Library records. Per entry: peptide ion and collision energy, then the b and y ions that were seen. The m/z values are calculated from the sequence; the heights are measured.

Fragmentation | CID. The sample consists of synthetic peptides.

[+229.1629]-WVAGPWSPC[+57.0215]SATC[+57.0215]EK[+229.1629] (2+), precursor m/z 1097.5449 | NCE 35
(376.276, 80) [y1]
(416.250, 290) [b1]
(505.318, 50) [y2]
(515.318, 340) [b2]
(586.355, 370) [b3]
(591.278, 10) [y8^2+]
(643.377, 320) [b4]
(665.349, 100) [y3]
(740.429, 20) [b5]
(766.397, 150) [y4]
(776.360, 30) [y11^2+]
(804.871, 10) [y12^2+]
(837.434, 90) [y5]
(840.390, 10) [y13^2+]
(889.924, 10) [y14^2+]
(924.466, 150) [y6]
(926.509, 220) [b6]
(1013.541, 470) [b7]
(1084.496, 30) [y7]
(1181.549, 999) [y8]
(1268.581, 380) [y9]
(1270.624, 80) [b9]
(1357.656, 30) [b10]
(1428.693, 50) [b11]
(1454.661, 50) [y10]
(1529.741, 40) [b12]
(1551.713, 380) [y11]
(1608.735, 430) [y12]
(1679.772, 330) [y13]
(1778.840, 150) [y14]
(1818.814, 60) [b14]

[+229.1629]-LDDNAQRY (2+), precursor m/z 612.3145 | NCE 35
(338.182, 20) [y2]
(343.254, 90) [b1]
(458.281, 450) [b2]
(466.241, 30) [y3]
(521.778, 350) [b7^2+]
(537.278, 60) [y4]
(573.308, 999) [b3]
(651.321, 919) [y5]
(687.351, 150) [b4]
(758.388, 160) [b5]
(766.348, 380) [y6]
(881.375, 120) [y7]
(886.447, 180) [b6]

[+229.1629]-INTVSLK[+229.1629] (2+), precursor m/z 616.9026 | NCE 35
(343.254, 450) [b1]
(376.276, 519) [y1]
(457.297, 320) [b2]
(489.360, 260) [y2]
(558.345, 420) [b3]
(576.392, 919) [y3]
(657.413, 420) [b4]
(675.460, 400) [y4]
(744.445, 270) [b5]
(776.508, 310) [y5]
(857.529, 180) [b6]
(890.551, 999) [y6]

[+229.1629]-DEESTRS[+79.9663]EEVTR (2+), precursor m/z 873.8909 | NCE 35
(276.167, 50) [y2]
(345.197, 999) [b1]
(375.235, 360) [y3]
(474.240, 569) [b2]
(504.278, 529) [y4]
(529.237, 30) [y8^2+]
(557.734, 30) [b7^2+]
(572.753, 40) [y9^2+]
(603.282, 609) [b3]
(622.256, 60) [b8^2+]
(633.320, 250) [y5]
(637.275, 20) [y10^2+]
(686.777, 90) [b9^2+]
(690.314, 120) [b4]
(701.796, 200) [y11^2+]
(736.311, 70) [b10^2+]
(786.835, 270) [b11^2+]
(791.362, 120) [b5]
(800.319, 270) [y6]
(947.463, 360) [b6]
(956.420, 30) [y7]
(1057.467, 30) [y8]
(1114.462, 10) [b7]
(1144.499, 370) [y9]
(1243.504, 100) [b8]
(1273.542, 110) [y10]
(1372.547, 140) [b9]
(1402.585, 460) [y11]
(1471.615, 80) [b10]
(1572.663, 50) [b11]

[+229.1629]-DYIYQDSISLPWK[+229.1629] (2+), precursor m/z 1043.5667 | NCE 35
(345.197, 90) [b1]
(376.276, 260) [y1]
(508.260, 140) [b2]
(562.355, 60) [y2]
(621.345, 190) [b3]
(659.408, 999) [y3]
(772.492, 140) [y4]
(784.408, 140) [b4]
(859.524, 260) [y5]
(871.472, 90) [y12^2+]
(912.466, 140) [b5]
(972.608, 50) [y6]
(1027.493, 420) [b6]
(1059.640, 270) [y7]
(1114.525, 130) [b7]
(1174.667, 90) [y8]
(1227.609, 170) [b8]
(1302.725, 70) [y9]
(1314.641, 150) [b9]
(1427.726, 110) [b10]
(1465.789, 160) [y10]
(1578.873, 20) [y11]
(1710.858, 50) [b12]
(1741.936, 100) [y12]

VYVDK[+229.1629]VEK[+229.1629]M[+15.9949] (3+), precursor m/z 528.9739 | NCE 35
(166.053, 140) [y1]
(262.159, 10) [y2^2+]
(263.139, 260) [b2]
(326.681, 40) [y3^2+]
(362.207, 90) [b3]
(376.215, 120) [y4^2+]
(417.750, 440) [b5^2+]
(467.284, 529) [b6^2+]
(477.234, 60) [b4]
(554.844, 210) [y5^2+]
(612.357, 659) [y6^2+]
(652.354, 809) [y3]
(661.891, 999) [y7^2+]
(710.434, 649) [b8^2+]
(743.423, 70) [y8^2+]
(751.422, 200) [y4]
(834.492, 110) [b5]
(933.561, 30) [b6]

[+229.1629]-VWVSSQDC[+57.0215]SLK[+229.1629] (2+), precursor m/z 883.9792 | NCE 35
(329.239, 380) [b1]
(376.276, 360) [y1]
(489.360, 110) [y2]
(490.258, 20) [y6^2+]
(515.318, 549) [b2]
(576.392, 130) [y3]
(577.290, 30) [y8^2+]
(614.386, 539) [b3]
(701.418, 230) [b4]
(719.864, 140) [y10^2+]
(736.422, 999) [y4]
(788.450, 90) [b5]
(851.449, 280) [y5]
(916.509, 110) [b6]
(979.508, 110) [y6]
(1031.536, 769) [b7]
(1066.540, 290) [y7]
(1153.572, 949) [y8]
(1191.567, 50) [b8]
(1252.641, 410) [y9]
(1278.599, 100) [b9]
(1391.683, 170) [b10]
(1438.720, 689) [y10]

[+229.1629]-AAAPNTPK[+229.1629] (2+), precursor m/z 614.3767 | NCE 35
(301.207, 160) [b1]
(344.713, 60) [y4^2+]
(372.244, 420) [b2]
(376.276, 70) [y1]
(443.282, 779) [b3]
(464.277, 10) [y7^2+]
(473.328, 450) [y2]
(540.334, 30) [b4]
(574.376, 70) [y3]
(654.377, 80) [b5]
(688.419, 50) [y4]
(755.425, 180) [b6]
(785.472, 999) [y5]
(852.478, 20) [b7]
(856.509, 210) [y6]
(927.546, 160) [y7]

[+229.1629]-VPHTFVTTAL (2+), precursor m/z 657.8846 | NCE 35
(329.239, 136) [b1]
(405.234, 91) [y4]
(406.237, 318) [b5^2+]
(455.771, 999) [b6^2+]
(504.303, 45) [y5]
(506.295, 590) [b7^2+]
(556.819, 545) [b8^2+]
(563.350, 182) [b3]
(592.337, 636) [b9^2+]
(811.466, 227) [b5]
(910.535, 454) [b6]
(986.531, 91) [y9]
(1011.582, 91) [b7]

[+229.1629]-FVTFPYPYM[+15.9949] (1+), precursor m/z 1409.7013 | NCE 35
(426.169, 70) [y3]
(476.307, 130) [b2]
(577.355, 210) [b3]
(589.233, 20) [y4]
(686.285, 260) [y5]
(724.423, 799) [b4]
(821.476, 80) [b5]
(833.354, 100) [y6]
(934.401, 60) [y7]
(984.539, 999) [b6]
(1033.470, 30) [y8]
(1081.592, 20) [b7]
(1244.655, 709) [b8]